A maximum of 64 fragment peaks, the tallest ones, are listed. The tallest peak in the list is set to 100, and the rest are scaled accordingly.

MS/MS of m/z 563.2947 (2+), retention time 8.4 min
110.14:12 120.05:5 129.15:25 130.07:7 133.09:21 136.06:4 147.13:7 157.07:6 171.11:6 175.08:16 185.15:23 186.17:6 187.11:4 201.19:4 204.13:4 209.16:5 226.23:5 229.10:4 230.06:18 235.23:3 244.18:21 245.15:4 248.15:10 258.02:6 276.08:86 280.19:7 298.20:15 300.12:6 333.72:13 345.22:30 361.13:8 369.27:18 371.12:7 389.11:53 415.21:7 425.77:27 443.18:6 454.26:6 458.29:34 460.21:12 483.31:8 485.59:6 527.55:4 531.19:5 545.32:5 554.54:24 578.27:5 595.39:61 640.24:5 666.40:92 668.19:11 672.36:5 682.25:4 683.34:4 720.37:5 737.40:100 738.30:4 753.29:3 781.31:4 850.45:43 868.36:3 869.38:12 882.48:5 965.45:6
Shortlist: {"C(+57.02)DLAAHLGLR": "99%"}
Theoretical neutral mass: 1124.5761 Da
Cleavages seen: 8 of 9
Precursor neutral mass: 1124.575 Da
Residues the ladder does not order: G8-L9
Labelled peaks: imm. H = 110.14, a_1 = 133.09, y_1-H2O = 157.07, y_1 = 175.08, a_2 = 248.15, b_2-H2O = 258.02, b_2 = 276.08, y_5 2+ = 298.20, y_6 2+ = 333.72, y_3 = 345.22, a_3 = 361.13, y_7 2+ = 369.27, b_3-H2O = 371.12, b_3 = 389.11, y_8 2+ = 425.77, y_4 = 458.29, b_4 = 460.21, y_9 2+ = 483.31, b_5 = 531.19, precursor-H2O 2+ = 554.54, y_5-NH3 = 578.27, y_5 = 595.39, a_6 = 640.24, y_6 = 666.40, b_6 = 668.19, y_7-NH3 = 720.37, y_7 = 737.40, y_7 isotope = 738.30, b_7 = 781.31, y_8 = 850.45, y_9 = 965.45

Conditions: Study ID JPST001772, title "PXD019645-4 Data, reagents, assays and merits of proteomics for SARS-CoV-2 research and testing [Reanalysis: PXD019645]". The peptides come from proteins digested with trypsin. Acquired on Orbitrap Fusion Lumos. Fragment m/z values are accurate only to about 0.5.